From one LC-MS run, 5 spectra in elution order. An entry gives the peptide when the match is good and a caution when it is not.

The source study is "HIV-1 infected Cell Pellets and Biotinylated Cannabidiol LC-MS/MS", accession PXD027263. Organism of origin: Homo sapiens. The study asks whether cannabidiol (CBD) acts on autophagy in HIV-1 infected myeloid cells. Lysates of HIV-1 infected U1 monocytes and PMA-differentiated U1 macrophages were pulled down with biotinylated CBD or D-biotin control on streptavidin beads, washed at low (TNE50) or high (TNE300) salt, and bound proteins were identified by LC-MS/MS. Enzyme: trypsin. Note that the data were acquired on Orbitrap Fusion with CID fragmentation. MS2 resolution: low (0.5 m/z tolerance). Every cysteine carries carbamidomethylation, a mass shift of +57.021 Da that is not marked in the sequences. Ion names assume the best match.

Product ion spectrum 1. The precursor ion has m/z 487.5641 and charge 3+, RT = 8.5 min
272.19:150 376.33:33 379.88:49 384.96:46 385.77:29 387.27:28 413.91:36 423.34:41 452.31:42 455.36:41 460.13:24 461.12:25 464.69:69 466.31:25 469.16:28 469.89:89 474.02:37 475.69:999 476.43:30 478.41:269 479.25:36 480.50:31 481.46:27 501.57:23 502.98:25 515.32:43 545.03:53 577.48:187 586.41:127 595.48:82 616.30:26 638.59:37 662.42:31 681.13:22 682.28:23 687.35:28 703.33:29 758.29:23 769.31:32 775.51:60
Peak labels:
* 272.19 = y2
* 387.27 = y3
* 515.32 = y4
* 616.30 = y5
* 703.33 = y6
* 452.31 = y8(2+)
* 662.42 = y12(2+)
* 687.35 = b6
* 758.29 = b7
* 423.34 = b8(2+)
* 595.48 = b11(2+)
* 586.41 = b11-H2O(2+)
Rank 1: HFTTAEASTQDPR
Chance of being right: 0.99
Other possibilities: none

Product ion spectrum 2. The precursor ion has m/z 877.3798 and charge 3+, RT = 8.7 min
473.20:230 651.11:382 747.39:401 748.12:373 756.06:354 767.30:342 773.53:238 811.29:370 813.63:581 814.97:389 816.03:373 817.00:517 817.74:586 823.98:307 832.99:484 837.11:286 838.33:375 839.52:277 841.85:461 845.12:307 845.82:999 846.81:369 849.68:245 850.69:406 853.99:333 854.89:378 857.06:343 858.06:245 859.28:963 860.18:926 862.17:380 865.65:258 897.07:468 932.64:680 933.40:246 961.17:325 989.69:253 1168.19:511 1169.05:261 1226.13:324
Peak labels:
* 767.30 = y9
* 838.33 = y10
* 832.99 = b20(2+)
* 897.07 = b22(2+)
* 932.64 = b23(2+)
* 961.17 = b24(2+)
* 989.69 = b25(2+)
* 1168.19 = b30(2+)
Rank 1: LKTDNAGDQHGGGGGGGGGAGAAGGGGGGENY
Chance of being right: 0.60
Other possibilities: none

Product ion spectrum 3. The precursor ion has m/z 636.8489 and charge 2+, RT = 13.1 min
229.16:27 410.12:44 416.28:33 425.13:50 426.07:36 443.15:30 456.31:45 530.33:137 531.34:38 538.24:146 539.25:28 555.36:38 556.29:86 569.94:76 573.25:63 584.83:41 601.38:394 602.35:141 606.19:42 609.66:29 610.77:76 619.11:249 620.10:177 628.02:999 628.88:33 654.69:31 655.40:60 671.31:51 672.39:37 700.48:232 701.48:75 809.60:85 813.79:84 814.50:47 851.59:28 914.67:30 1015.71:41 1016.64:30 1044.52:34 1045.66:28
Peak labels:
* 416.28 = y3
* 530.33 = y4
* 601.38 = y5
* 700.48 = y6
* 914.67 = y8
* 1015.71 = y9
* 573.25 = b5
* 672.39 = b6
* 443.15 = b4-NH3
* 555.36 = b5-H2O
* 556.29 = b5-NH3
* 655.40 = b6-NH3
* 628.02 = precursor-H2O(2+)
* 531.34 = y4 M+1
* 602.35 = y5 M+1
* 701.48 = y6 M+1
* 1016.64 = y9 M+1
Rank 1: QETTLVANQLR
Chance of being right: 0.99
Other possibilities: none

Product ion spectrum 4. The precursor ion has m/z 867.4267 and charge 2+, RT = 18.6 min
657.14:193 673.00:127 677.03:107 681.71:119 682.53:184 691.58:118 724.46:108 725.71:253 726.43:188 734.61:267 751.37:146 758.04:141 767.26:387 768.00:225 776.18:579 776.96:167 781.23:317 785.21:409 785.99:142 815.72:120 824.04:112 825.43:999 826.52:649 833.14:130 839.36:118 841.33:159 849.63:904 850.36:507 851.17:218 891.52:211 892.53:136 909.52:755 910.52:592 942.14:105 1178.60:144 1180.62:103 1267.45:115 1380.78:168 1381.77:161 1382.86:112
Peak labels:
* 825.43 = y8
* 751.37 = b7
* 909.52 = b9
* 1180.62 = b12
* 1267.45 = b13
* 1380.78 = b14
* 785.21 = b16(2+)
* 891.52 = b9-H2O
* 734.61 = b15(2+) or b7-NH3
* 826.52 = y8 M+1
* 892.53 = b9-H2O M+1
* 1381.77 = b14 M+1
Rank 1: IFHAPNASAPSSSLSTF
Chance of being right: 0.85
Other possibilities: none

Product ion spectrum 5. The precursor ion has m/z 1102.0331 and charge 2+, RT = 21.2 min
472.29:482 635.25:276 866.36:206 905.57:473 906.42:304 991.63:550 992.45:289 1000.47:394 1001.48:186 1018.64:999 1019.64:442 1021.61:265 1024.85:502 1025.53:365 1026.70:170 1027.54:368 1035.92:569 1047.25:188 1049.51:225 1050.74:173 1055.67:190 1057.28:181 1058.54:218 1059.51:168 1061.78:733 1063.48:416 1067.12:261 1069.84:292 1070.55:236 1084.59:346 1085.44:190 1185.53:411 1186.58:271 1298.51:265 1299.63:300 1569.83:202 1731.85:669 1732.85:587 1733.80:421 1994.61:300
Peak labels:
* 472.29 = y5
* 635.25 = y6
* 1185.53 = y12
* 1298.51 = y13
* 905.57 = b8
* 1018.64 = b9
* 1731.85 = b16
* 1035.92 = b20(2+)
* 866.36 = y8-NH3 or b16(2+)
* 1000.47 = b9-H2O or b19(2+)
* 906.42 = b8 M+1
* 1019.64 = b9 M+1
* 1186.58 = y12 M+1
* 1732.85 = b16 M+1
Rank 1: KDLYANTVLSGGTTM(+15.99)YPGIAD
Chance of being right: 0.90
Other possibilities: none